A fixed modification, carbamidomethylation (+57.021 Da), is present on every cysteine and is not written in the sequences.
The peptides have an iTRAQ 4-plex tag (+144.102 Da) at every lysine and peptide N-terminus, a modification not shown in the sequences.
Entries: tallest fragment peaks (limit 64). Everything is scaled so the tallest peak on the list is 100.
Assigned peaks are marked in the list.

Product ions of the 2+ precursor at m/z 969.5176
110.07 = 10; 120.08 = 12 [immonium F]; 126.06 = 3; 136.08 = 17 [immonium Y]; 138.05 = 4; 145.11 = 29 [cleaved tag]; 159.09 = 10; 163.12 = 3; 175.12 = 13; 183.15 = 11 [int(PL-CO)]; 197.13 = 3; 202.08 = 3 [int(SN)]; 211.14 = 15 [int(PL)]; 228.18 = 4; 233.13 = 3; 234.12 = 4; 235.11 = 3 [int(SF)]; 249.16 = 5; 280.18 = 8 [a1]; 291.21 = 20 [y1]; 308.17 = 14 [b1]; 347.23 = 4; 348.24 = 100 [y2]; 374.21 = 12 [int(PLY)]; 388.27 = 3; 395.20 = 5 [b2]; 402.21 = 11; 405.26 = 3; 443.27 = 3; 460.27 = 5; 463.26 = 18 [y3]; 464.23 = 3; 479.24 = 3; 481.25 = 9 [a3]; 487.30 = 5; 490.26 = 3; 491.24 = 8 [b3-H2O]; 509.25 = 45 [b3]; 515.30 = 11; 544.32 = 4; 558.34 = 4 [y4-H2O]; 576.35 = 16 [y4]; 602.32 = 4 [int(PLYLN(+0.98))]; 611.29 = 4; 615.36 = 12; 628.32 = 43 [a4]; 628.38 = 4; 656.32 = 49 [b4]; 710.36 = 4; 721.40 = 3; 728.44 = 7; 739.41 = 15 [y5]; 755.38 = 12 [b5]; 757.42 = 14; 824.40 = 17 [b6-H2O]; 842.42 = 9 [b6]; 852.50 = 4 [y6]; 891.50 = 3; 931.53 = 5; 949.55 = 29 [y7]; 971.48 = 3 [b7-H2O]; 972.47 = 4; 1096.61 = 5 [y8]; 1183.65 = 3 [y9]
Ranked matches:
#1 YSNFVSFPLYLN(+0.98)GK, 99%
Formula: C88[13C]6H136N18[15N]2O24 | Intensity explained: 75% | Backbone bonds with an ion: 13 of 13 | Taxon: Mus musculus | Residues the ladder does not order: none

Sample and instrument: The biological material was derived from Mus musculus. Experimental condition: material: sperm; itraq mix: Cmtm4 knockout and wild type. The sample was digested using trypsin. Measured on Q Exactive.